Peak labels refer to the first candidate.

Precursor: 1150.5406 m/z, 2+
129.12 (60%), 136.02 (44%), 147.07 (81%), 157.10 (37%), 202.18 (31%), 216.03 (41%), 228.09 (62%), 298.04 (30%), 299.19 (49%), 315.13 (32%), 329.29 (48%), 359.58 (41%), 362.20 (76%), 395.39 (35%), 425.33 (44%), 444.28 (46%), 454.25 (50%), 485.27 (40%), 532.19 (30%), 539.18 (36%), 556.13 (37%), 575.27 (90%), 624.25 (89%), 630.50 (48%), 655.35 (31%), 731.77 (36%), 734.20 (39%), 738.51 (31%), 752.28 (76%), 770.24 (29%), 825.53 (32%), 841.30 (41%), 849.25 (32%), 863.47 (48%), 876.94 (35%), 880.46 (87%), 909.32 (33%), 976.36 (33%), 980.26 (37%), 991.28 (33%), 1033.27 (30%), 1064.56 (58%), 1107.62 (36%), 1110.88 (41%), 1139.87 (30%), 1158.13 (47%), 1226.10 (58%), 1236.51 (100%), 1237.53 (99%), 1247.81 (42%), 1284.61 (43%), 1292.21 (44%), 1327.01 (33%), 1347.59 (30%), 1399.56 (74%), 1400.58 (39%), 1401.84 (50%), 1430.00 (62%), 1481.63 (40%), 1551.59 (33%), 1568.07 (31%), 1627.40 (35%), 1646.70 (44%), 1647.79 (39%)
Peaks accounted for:
m/z 147.07: y1 +K
m/z 362.20: y3 +SQ
m/z 624.25: y5 +MM
m/z 752.28: y6 +Q
m/z 880.46: y7 +Q
m/z 1236.51: y11
m/z 1399.56: y12 +Y
m/z 228.09: b3 +AVG
m/z 655.35: b7
m/z 770.24: b8 +D
m/z 299.19: a4
m/z 1064.56: y9 or b10
m/z 136.02: imm(Y)
m/z 1400.58: y12 isotope
Potential peptides:
  AVGVSQLDMYGDALQQMMSQK (99%)
Molecular formula: C96H158N26O33S3
Bonds covered: 10 of 20
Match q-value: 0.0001
Residues whose order the peaks leave open: A1-G3, V4-L7, G11-L14, S19-Q20

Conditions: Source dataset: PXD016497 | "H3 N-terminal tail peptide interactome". The biological material was derived from Xenopus laevis. Recorded for this sample: material: egg extract; extract: biotinylated H3.3 N-terminal tail peptide pull-down, streptavidin beads. Proteins were proteolysed with trypsin. Tandem mass spectra were obtained on Orbitrap Fusion by means of HCD fragmentation. MS2 resolution: low (0.5 m/z tolerance).